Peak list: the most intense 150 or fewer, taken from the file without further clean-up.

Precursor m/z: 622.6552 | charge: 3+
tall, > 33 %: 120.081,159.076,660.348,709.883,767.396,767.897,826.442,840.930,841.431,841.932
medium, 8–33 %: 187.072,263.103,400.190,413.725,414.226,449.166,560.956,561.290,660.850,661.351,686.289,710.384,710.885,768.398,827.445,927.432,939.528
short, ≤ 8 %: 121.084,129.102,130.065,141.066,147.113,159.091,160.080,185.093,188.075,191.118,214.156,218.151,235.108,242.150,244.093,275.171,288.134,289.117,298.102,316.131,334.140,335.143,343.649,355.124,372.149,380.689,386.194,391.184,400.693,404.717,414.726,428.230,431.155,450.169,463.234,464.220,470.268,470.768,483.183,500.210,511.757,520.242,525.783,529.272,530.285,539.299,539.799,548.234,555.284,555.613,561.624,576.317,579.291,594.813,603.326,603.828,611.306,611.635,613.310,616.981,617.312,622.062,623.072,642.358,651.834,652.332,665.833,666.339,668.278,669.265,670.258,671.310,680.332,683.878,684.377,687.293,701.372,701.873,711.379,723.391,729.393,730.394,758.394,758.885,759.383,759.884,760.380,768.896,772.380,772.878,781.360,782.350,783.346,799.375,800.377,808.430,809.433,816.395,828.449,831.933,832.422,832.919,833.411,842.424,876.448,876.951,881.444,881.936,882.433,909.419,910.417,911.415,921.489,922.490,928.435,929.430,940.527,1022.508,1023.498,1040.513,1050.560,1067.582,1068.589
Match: QDAGQWLQLPSISGHTK
Posterior probability: 0.99
Modified residues: none | Chemical formula: C82H128N24O26 | Calculated mass: 1864.9432 Da | Mass error: +0.3 ppm | Matched intensity: 23% | Protein: Elongator complex protein 2 (elp2, O94533) | Position in protein: 355-371 | Neutral mass: 1864.944 Da | Stretches of unproven order: Q1-D2, A3-G4, S13-T16
Marked peaks:
- 129.102: y1-H2O
- 147.113: y1
- 159.091: immonium W
- 244.093: b2
- 298.102: b3-NH3
- 355.124: b4-NH3
- 372.149: b4
- 404.717: y8-H2O(2+)
- 413.725: y8(2+)
- 414.226: y8(2+) iso1
- 414.726: y8(2+) iso2
- 428.230: QWL internal
- 470.268: y9(2+)
- 470.768: y9(2+) iso1
- 483.183: b5-NH3
- 500.210: b5
- 525.783: y10-NH3(2+)
- 529.272: y5
- 579.291: PSISGH internal
- 616.981: precursor-NH3(3+)
- 617.312: precursor-NH3(3+) iso1
- 642.358: y6
- 668.278: b6-H2O
- 669.265: b6-NH3
- 683.878: y12(2+)
- 684.377: y12(2+) iso1
- 686.289: b6
- 687.293: b6 iso1
- 729.393: y7
- 730.394: y7 iso1
- 781.360: b7-H2O
- 782.350: b7-NH3
- 799.375: b7
- 800.377: b7 iso1
- 808.430: y8-H2O
- 809.433: y8-H2O iso1
- 826.442: y8
- 827.445: y8 iso1
- 828.449: y8 iso2
- 909.419: b8-H2O
- 927.432: b8
- 928.435: b8 iso1
- 929.430: b8 iso2
- 939.528: y9
- 940.527: y9 iso1
- 1022.508: b9-H2O
- 1023.498: b9-NH3
- 1040.513: b9
- 1050.560: y10-NH3
- 1067.582: y10
- 1068.589: y10 iso1

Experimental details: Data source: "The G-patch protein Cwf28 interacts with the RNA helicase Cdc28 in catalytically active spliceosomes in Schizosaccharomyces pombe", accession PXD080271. The sample was obtained from Schizosaccharomyces pombe. The digest was prepared with trypsin. Mass spectrometer LTQ Orbitrap Elite, fragmentation HCD.